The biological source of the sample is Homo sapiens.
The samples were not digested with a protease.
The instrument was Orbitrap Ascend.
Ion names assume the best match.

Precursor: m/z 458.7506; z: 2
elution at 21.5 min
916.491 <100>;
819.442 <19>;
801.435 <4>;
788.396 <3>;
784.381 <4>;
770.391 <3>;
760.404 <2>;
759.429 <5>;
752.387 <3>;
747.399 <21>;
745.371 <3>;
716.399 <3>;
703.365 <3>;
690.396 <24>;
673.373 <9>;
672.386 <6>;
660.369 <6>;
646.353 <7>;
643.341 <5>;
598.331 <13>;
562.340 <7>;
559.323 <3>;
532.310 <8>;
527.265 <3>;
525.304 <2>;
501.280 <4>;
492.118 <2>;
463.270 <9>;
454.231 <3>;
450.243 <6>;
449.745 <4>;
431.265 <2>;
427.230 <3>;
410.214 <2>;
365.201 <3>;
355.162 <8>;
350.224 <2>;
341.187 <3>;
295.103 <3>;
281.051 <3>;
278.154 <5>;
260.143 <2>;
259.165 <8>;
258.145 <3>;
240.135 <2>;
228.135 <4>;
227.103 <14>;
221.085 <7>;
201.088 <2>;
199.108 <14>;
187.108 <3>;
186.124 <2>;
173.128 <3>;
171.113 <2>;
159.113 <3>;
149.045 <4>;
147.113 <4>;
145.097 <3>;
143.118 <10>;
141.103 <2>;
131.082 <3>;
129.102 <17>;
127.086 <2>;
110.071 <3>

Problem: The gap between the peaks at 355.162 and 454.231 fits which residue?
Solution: gap=99.069; residue=valine (V); residue mass=99.068

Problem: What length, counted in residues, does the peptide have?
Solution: Residues: 8.

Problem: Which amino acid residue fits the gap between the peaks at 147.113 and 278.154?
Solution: The two peaks differ by 131.041; this matches methionine (M), residue mass 131.040.

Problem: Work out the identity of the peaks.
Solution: y1 +K (147.113), y2 +M (278.154), y4 +GK (463.270), y5 +V (562.340), y6 +Q (690.396), y7 +E (819.442), b2 +PE (227.103), b3 +Q (355.162), b4 +V (454.231), b7 +GKM (770.391), y1-18 (129.102), y2-18 (260.143), y6-17 (673.373), y7-18 (801.435), a2 (199.108), p-18(2+) (449.745), p (916.491)

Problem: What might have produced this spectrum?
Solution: PEQVGKMK [confident, 99%]